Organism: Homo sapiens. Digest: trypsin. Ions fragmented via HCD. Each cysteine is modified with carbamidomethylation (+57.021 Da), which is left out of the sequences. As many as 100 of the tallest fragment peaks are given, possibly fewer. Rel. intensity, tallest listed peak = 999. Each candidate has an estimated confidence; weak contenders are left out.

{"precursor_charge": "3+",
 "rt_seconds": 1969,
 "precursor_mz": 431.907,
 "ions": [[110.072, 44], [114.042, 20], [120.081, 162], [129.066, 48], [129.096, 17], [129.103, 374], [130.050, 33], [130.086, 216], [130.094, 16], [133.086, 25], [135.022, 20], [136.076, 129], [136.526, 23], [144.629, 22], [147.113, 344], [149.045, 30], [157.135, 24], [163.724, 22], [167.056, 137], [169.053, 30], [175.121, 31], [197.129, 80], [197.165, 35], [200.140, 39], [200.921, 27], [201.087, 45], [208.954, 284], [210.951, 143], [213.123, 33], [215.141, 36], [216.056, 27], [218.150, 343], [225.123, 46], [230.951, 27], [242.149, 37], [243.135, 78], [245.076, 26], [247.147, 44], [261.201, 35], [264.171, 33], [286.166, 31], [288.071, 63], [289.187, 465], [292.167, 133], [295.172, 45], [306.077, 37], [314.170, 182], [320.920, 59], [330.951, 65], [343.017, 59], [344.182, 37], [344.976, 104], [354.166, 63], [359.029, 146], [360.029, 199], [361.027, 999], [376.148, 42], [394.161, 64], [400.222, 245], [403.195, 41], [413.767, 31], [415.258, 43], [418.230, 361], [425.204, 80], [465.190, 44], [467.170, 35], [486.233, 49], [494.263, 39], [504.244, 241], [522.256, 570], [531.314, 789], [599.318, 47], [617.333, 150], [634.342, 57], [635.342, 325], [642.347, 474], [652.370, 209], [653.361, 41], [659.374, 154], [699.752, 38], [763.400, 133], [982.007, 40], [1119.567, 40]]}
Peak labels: 129.103 (y1-H2O); 130.086 (y1-NH3); 136.076 (Y immonium); 147.113 (y1); 200.140 (y2-H2O); 201.087 (int EA); 215.141 (int EL-CO); 218.150 (y2); 225.123 (int EL-H2O); 242.149 (int LQ); 243.135 (int EL); 264.171 (a2); 289.187 (y3); 292.167 (b2); 314.170 (int LEA); 344.182 (int TEL); 376.148 (int YTE-H2O); 394.161 (int YTE); 400.222 (y4-H2O); 418.230 (y4); 494.263 (b8-H2O++); 504.244 (b4-H2O); 522.256 (b4); 531.314 (y5); 617.333 (b5-H2O); 635.342 (b5); 642.347 (y6-NH3); 659.374 (y6); 763.400 (b6)
Peptide candidates:
#1 KYTELQLEAAK - very strong, 99%
Modifications: none | Formula: C58H96N14O19 | Intensity explained: 60% | Cleavages seen: 8 of 10 | From protein: RNA-binding protein 26 (RBM26, Q5T8P6) | Location: 837-847 | Species: Homo sapiens